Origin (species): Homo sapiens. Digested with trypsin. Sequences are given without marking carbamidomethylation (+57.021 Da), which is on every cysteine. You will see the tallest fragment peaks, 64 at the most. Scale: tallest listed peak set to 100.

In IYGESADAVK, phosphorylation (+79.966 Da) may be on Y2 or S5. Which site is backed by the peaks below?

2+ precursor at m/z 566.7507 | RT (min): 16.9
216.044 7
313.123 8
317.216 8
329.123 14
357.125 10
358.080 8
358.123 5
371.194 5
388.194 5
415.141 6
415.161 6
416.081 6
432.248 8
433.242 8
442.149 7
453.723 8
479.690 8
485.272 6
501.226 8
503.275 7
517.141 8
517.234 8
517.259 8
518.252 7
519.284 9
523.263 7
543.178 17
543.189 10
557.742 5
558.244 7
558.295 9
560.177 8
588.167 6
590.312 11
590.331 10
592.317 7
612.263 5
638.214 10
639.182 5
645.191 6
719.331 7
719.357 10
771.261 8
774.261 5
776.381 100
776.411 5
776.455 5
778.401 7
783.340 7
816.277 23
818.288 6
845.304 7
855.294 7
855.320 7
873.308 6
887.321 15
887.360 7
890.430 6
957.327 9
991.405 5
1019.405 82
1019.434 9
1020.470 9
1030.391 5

The location is Y2: IY(ph)GESADAVK. Ion(s) y6 at 590.312, y7 at 719.357 and y8 at 776.381: match for Y2, no match for S5.

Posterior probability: 99%
Assignments: y3 (317.216), y4 (432.248), y5 (503.275), y6 (590.312), y7 (719.357), y8 (776.381), y9 (1019.405), b2 (357.125), b4 (543.189), b7 (816.277), b8 (887.321), y5-H2O (485.272), a2 (329.123), prec-H2O²⁺ (557.742), prec-NH3²⁺ (558.244), imm Y(ph) (216.044)